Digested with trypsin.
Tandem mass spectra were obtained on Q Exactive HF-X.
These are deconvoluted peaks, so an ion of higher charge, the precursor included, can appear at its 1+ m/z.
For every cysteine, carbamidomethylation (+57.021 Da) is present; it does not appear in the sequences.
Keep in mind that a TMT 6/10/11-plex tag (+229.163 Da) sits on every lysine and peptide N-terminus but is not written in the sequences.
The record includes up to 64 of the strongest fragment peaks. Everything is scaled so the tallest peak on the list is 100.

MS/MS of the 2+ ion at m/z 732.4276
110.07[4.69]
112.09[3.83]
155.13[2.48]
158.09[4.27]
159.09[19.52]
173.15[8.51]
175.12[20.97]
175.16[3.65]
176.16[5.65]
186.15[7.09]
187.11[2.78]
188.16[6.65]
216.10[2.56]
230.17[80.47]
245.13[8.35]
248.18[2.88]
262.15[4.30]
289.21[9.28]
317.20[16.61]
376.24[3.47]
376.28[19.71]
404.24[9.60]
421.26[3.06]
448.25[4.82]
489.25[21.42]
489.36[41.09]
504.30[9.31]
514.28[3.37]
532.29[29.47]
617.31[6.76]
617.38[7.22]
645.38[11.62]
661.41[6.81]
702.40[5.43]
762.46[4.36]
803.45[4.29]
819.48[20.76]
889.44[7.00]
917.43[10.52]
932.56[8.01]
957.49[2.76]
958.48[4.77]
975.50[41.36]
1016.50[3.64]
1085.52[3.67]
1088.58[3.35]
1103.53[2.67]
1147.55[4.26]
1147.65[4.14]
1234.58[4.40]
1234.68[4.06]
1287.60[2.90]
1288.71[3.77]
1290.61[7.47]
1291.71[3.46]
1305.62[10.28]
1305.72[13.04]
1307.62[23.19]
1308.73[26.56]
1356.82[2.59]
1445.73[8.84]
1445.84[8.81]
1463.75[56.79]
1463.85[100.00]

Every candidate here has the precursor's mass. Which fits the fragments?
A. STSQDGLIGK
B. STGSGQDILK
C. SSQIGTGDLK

C fits best. Match counts for b and y ions: 4 for A, 6 for B and 15 for C.

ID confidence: 99%
What each peak is:
216.10: GTG internal
230.17: intact tag
289.21: a(1)
317.20: b(1)
376.24: a(2)
376.28: y(1)
404.24: b(2)
489.36: y(2)
504.30: a(3)
514.28: b(3)-H2O
532.29: b(3)
617.38: a(4)
645.38: b(4)
661.41: y(4)
702.40: b(5)
762.46: y(5)
803.45: b(6)
819.48: y(6)
932.56: y(7)
957.49: b(8)-H2O
958.48: b(8)-NH3
975.50: b(8)
1088.58: b(9)
1147.65: y(9)
1463.85: precursor